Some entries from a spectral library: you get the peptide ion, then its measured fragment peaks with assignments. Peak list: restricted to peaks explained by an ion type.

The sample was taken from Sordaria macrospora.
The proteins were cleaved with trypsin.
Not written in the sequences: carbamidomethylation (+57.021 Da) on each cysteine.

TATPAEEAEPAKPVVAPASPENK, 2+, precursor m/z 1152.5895
• 169.097 (57) internal PA
• 173.092 (80) b2
• 261.156 (193) y2
• 297.192 (127) internal PAK
• 298.139 (176) internal PAE
• 427.181 (205) internal PAEE
• 470.223 (136) y4-NH3
• 487.251 (699) y4
• 498.220 (108) internal PAEEA
• 553.259 (61) b6-H2O
• 571.276 (81) b6
• 574.283 (194) y5
• 592.385 (100) internal PAKPVV
• 627.262 (361) internal PAEEAE
• 682.301 (64) b7-H2O
• 700.316 (90) b7
• 725.353 (102) y7-NH3
• 742.372 (999) y7
• 753.346 (136) b8-H2O
• 771.352 (126) b8
• 796.386 (50) y8-NH3
• 813.411 (482) y8
• 882.384 (249) b9-H2O
• 900.391 (340) b9
• 912.473 (58) y9
• 1016.020 (107) y20^2+
• 1108.600 (761) y11
• 1236.689 (74) y12
• 1404.774 (611) y14
• 1491.768 (83) b15
• 1492.781 (96) b15 isotope
• 1516.824 (56) y15-NH3
• 1533.807 (76) y15
• 1545.801 (90) b16-NH3
• 1562.816 (125) b16
• 1604.862 (194) y16
• 1800.922 (61) b19-NH3
• 1817.941 (62) b19
• 2031.025 (109) y20
• 2043.995 (59) b21
Confidence: 0.99

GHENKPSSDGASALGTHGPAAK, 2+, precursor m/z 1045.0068
• 147.113 (17) y1
• 195.088 (243) b2
• 226.119 (22) internal GPA
• 243.145 (22) internal NK
• 306.121 (51) b3-H2O
• 324.130 (283) b3
• 386.242 (124) y4
• 438.175 (228) b4
• 443.262 (266) y5
• 549.245 (145) b5-NH3
• 566.270 (407) b5
• 580.320 (147) y6
• 738.393 (148) y8
• 851.475 (37) y9
• 939.463 (42) y20-NH3^2+
• 952.410 (168) b9
• 1137.602 (289) y13
• 1523.749 (883) y17
• 1524.752 (999) y17 isotope
Confidence: 0.99

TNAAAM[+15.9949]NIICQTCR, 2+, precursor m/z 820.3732
• 143.081 (190) internal AA
• 175.119 (80) y1
• 214.119 (49) internal AAA
• 216.098 (340) b2
• 262.086 (32) internal M[+15.9949]N
• 269.125 (31) b3-H2O
• 270.109 (38) b3-NH3
• 287.135 (434) b3
• 335.148 (78) y2
• 341.144 (37) b4-NH3
• 358.169 (121) b4
• 411.199 (37) b5-H2O
• 429.210 (37) b5
• 436.197 (126) y3
• 564.255 (142) y4
• 724.285 (696) y5
• 788.372 (44) precursor-CH4SO^2+
• 803.373 (60) b8
• 837.370 (999) y6
• 950.462 (279) y7
• 1047.469 (36) y8-NH3
• 1064.496 (440) y8
• 1147.532 (309) y9-CH4SO
• 1211.532 (294) y9
• 1218.566 (367) y10-CH4SO
• 1282.572 (280) y10
• 1424.643 (61) y12
Confidence: 0.99

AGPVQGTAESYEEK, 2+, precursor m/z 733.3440
• 101.069 (31) a2
• 127.086 (29) internal GP-CO
• 129.066 (10) b2
• 129.102 (61) y1-H2O
• 130.086 (29) y1-NH3
• 136.076 (26) immonium Y
• 147.113 (60) y1
• 155.081 (57) internal GP
• 169.133 (583) internal PV-CO
• 197.128 (134) internal PV
• 226.118 (278) b3
• 254.149 (46) internal GPV
• 258.144 (58) y2-H2O
• 276.155 (78) y2
• 293.114 (11) internal YE
• 297.192 (353) a4
• 325.186 (310) b4
• 382.208 (44) internal GPVQ
• 387.183 (52) y3-H2O
• 405.197 (61) y3
• 425.253 (16) a5
• 435.236 (14) b5-H2O
• 436.217 (39) b5-NH3
• 453.244 (68) b5
• 509.190 (18) internal ESYE
• 562.245 (31) y10-H2O^2+
• 568.258 (68) y4
• 571.251 (15) y10^2+
• 655.293 (183) y5
• 660.802 (14) y12-NH3^2+
• 669.316 (92) y12^2+
• 766.328 (15) y6-H2O
• 784.340 (115) y6
• 855.370 (162) y7
• 956.422 (155) y8
• 995.429 (103) y9-H2O
• 1013.443 (999) y9
• 1123.490 (130) y10-H2O
• 1124.473 (427) y10-NH3
• 1141.500 (411) y10
• 1222.546 (13) y11-H2O
• 1240.568 (122) y11
Confidence: 0.99